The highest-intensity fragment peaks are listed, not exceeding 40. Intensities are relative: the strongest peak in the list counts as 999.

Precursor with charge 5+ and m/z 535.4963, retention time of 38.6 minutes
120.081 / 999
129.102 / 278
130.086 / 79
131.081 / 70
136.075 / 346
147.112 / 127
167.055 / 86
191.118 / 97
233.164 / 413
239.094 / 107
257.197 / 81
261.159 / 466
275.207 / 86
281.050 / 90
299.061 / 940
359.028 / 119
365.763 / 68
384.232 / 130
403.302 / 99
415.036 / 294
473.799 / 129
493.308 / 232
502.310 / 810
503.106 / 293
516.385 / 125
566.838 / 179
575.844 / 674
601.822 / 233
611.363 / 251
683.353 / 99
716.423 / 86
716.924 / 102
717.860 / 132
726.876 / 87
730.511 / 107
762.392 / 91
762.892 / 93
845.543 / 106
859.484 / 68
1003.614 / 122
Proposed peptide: IFIQKKEEADYSAFGTDTLIKKK, probability 99%
PTMs: none
Elemental formula: C123H197N29O37
Theoretical neutral mass: 2672.4425 Da
Error: +1.0 ppm
Bond coverage: 13 of 22
Measured neutral mass: 2672.445 Da
Order not fixed by the main ion series: I1-F2, I3-D10, T18-L19
Fragment ions:
120.081 / 999 [immonium F]
129.102 / 278 [y1-H2O]
130.086 / 79 [y1-NH3]
131.081 / 70 [none]
136.075 / 346 [immonium Y]
147.112 / 127 [y1]
167.055 / 86 [none]
191.118 / 97 [none]
233.164 / 413 [a2]
239.094 / 107 [none]
257.197 / 81 [y2-H2O]
261.159 / 466 [b2]
275.207 / 86 [y2]
281.050 / 90 [none]
299.061 / 940 [none]
359.028 / 119 [none]
365.763 / 68 [y6++]
384.232 / 130 [y10+++]
403.302 / 99 [y3]
415.036 / 294 [none]
473.799 / 129 [y8++]
493.308 / 232 [y9-H2O++]
502.310 / 810 [none]
503.106 / 293 [none]
516.385 / 125 [y4]
566.838 / 179 [y10-H2O++]
575.844 / 674 [y10++]
601.822 / 233 [b10++]
611.363 / 251 [y11++]
683.353 / 99 [b11++]
716.423 / 86 [none]
716.924 / 102 [none]
717.860 / 132 [b12-H2O++]
726.876 / 87 [b12++]
730.511 / 107 [y6]
762.392 / 91 [b13++]
762.892 / 93 [b13++ iso1]
845.543 / 106 [y7]
859.484 / 68 [none]
1003.614 / 122 [y9]

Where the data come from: Sampled organism(s): Homo sapiens. Proteins were subjected to digestion with trypsin. Fragmentation technique: HCD.